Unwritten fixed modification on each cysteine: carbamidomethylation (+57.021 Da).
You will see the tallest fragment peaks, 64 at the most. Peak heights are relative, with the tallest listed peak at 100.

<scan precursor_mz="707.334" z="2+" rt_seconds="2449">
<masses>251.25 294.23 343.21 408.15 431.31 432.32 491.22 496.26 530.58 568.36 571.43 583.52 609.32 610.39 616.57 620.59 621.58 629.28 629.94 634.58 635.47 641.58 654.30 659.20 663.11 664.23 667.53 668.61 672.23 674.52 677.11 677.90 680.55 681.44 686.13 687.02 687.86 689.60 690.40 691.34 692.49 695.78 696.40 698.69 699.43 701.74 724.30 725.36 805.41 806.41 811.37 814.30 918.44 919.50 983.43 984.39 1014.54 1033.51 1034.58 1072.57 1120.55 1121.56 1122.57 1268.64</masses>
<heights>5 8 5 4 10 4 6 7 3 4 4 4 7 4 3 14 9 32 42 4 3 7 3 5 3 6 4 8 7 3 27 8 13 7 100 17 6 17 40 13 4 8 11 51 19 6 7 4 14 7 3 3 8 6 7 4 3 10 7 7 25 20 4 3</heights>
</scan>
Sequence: [Carbamyl]-LHSDIDSGDGNIK (0.85)
Chemical formula: C57H92N18O24
Explained intensity: 42%
Cleavages seen: 8 of 12
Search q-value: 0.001
Protein: Cadherin-11 (CDH11, P55287)
Residues: 77-89
Organism: Homo sapiens
Measured neutral mass: 1412.653 Da
Fragment ions:
294.23,b2
431.31,y4
432.32,y4 13C
496.26,b4
609.32,b5
629.28,y12²⁺
690.40,y7
691.34,y7 13C
696.40,a6
698.69,precursor-H2O²⁺
724.30,b6
725.36,b6 13C
805.41,y8
806.41,y8 13C
811.37,b7
918.44,y9
983.43,b9
984.39,b9 13C
1033.51,y10
1034.58,y10 13C
1120.55,y11
1121.56,y11 13C

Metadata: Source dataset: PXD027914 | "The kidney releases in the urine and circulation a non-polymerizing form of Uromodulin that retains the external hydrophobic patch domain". organism=Homo sapiens. Experimental condition: method: Orbitrap Fusion Lumos, trypsin digest, CID. The digestion used trypsin. The fragments were produced by CID. Fragment m/z values are accurate only to about 0.5.